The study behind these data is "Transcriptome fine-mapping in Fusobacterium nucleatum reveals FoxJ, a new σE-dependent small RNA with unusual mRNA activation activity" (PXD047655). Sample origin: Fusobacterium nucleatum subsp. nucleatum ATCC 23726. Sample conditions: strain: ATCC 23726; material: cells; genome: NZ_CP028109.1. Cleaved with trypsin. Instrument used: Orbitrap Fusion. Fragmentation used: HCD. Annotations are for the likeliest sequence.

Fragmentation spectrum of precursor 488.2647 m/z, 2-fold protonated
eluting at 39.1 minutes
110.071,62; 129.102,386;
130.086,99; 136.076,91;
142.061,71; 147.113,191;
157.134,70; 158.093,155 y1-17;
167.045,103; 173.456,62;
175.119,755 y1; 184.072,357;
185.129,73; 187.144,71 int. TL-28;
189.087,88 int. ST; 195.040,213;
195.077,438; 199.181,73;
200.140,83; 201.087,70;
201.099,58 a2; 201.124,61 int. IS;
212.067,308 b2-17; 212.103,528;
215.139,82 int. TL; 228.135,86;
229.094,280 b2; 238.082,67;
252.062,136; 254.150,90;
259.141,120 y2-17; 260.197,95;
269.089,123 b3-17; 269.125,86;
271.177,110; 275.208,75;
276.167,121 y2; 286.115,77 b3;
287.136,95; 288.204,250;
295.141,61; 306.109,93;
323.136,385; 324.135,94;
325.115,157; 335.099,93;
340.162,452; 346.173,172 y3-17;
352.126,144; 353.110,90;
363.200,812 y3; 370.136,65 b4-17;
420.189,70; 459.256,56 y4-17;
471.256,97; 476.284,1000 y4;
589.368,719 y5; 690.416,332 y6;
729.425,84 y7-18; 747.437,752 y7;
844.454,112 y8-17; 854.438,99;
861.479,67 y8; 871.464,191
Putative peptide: NNGTLISTR, probability 0.50; NNGTILSTR, probability 0.50
I/L variants: identical fragment masses.
Measured neutral mass: 974.515 Da